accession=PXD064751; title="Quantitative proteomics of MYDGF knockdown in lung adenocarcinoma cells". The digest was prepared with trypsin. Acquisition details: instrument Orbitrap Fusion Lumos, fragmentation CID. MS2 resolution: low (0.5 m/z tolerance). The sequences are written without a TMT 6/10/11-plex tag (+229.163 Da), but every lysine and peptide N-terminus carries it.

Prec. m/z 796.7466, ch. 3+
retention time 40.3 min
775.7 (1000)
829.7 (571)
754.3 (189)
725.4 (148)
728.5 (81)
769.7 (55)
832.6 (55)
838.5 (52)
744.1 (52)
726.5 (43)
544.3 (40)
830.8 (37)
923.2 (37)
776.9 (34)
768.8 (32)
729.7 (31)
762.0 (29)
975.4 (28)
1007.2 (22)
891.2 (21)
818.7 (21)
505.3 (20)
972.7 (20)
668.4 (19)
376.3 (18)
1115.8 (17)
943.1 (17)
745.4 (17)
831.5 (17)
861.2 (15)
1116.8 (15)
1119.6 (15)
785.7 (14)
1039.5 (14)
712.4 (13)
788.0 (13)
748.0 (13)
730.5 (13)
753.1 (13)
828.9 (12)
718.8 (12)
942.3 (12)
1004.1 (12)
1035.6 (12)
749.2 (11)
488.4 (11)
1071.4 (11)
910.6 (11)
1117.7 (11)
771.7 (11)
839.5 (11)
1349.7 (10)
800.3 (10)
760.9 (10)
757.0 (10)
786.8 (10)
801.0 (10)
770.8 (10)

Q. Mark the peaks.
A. y2 +EK = 505.3, y4 +GY = 725.4, y5 +L = 838.5, y13²⁺ = 923.2, b3 +AQD = 544.3, b5 +AL = 728.5, b11²⁺ = 775.7, b12²⁺ +L = 832.6, b15²⁺ +GYE = 1007.2, y4 isotope = 726.5, y5 isotope = 839.5

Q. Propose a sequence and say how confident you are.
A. AQDALPFFM[+15.9949]M[+15.9949]HLGYEK (confidence 99%)

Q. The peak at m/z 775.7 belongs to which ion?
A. The ion observed at m/z 775.7 is b11²⁺. It represents the first 11 residues (AQDALPFFMMH), charge 2+.

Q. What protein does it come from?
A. Cytoskeleton-associated protein 5 (CKAP5, Q14008), residues 1038 to 1053.

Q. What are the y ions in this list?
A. y2, y4, y5 and y13.

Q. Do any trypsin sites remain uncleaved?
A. None were missed.